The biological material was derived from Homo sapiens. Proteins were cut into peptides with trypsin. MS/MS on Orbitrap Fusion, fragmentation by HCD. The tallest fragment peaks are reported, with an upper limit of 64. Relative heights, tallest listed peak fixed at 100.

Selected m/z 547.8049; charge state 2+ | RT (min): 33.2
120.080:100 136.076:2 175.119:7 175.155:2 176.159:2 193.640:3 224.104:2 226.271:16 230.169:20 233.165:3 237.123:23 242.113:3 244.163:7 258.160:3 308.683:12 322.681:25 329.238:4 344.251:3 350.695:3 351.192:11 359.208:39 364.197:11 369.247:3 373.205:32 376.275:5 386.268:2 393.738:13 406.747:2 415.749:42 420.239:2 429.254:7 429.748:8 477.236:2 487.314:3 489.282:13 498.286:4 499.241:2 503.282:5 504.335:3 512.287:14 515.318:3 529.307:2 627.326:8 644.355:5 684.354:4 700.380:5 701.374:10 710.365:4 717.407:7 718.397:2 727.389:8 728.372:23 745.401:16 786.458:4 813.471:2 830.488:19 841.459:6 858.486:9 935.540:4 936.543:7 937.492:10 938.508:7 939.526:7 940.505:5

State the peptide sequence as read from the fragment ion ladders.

The neutral mass of the precursor (m/z 547.8049, 2+) is 1093.595 Da.

b ladder (N-terminus first), start = proton (1.007):
b1 386.268: +385.261 = R with the terminal +229.16
b2 515.318: +129.050 = E
b3 644.355: +129.037 = E
b4 745.401: +101.046 = T
b5 858.486: +113.085 = L/I
Step from the last b ion to MH+ less water: 218.11 = a gap that could be A + F

Putting the steps together: (tmt)-REETL(218.11 Da). This is not a full sequence. L = Leu or Ile.

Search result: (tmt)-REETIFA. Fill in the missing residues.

218.11 Da is FA, whose residues add up to 218.106.
The whole peptide comes to 1093.597 Da, against 1093.595 measured.

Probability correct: 95%
Ions assigned: 120.080 = immonium F, 230.169 = whole tag, 237.123 = y2, 364.197 = b4-H2O(2+), 373.205 = b4(2+), 386.268 = b1, 429.748 = b5(2+), 487.314 = a2, 498.286 = b2-NH3, 503.282 = b6(2+), 515.318 = b2, 627.326 = b3-NH3, 644.355 = b3, 717.407 = a4, 727.389 = b4-H2O, 728.372 = b4-NH3, 745.401 = b4, 830.488 = a5, 841.459 = b5-NH3, 858.486 = b5